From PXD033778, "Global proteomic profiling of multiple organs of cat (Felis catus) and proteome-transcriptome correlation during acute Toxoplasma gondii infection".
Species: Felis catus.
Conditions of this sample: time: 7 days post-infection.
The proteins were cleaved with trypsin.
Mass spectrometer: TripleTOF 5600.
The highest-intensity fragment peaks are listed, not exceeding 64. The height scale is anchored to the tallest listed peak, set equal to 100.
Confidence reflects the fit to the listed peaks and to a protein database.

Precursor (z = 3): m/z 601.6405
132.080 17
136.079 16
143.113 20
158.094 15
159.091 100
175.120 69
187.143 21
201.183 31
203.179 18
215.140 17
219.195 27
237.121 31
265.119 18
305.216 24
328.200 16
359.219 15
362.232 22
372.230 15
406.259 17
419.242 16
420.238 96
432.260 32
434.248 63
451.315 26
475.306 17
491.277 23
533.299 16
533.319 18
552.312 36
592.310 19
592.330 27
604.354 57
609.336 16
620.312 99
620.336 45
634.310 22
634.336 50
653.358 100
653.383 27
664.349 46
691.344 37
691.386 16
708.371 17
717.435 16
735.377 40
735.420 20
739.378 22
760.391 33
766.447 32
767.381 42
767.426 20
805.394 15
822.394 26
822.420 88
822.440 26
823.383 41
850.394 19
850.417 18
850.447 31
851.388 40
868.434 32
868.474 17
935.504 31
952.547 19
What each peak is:
m/z 158.094: y1-NH3+
m/z 175.120: y1+
m/z 328.200: y3-NH3+
m/z 406.259: a1+
m/z 432.260: y4+
m/z 434.248: b1+
m/z 491.277: b2+
m/z 533.299: y5+
m/z 592.310: y11++
m/z 592.330: a3+
m/z 620.312: b3+
m/z 664.349: y6+
m/z 735.377: y7+
m/z 767.381: b4+
m/z 805.394: y8-NH3+
m/z 822.420: y8+
m/z 850.417: b5-H2O+
m/z 868.434: b5+
m/z 935.504: y9+
Ranked matches:
1. [iTRAQ8plex]-EGEFTLSAMTSGIR (99%)
Modifications: an iTRAQ 8-plex tag on the N-terminus
Calculated monoisotopic mass: 1801.9187 Da
Precursor error: -10.5 ppm
Explained intensity: 34%
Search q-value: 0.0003
From protein: PH domain-containing protein (MPRIP, A0ABI7YER9)
Position in protein: 506-519
Protein's organism: Felis catus
Precursor neutral mass: 1801.900 Da
Order not fixed by the main ion series: S11-I13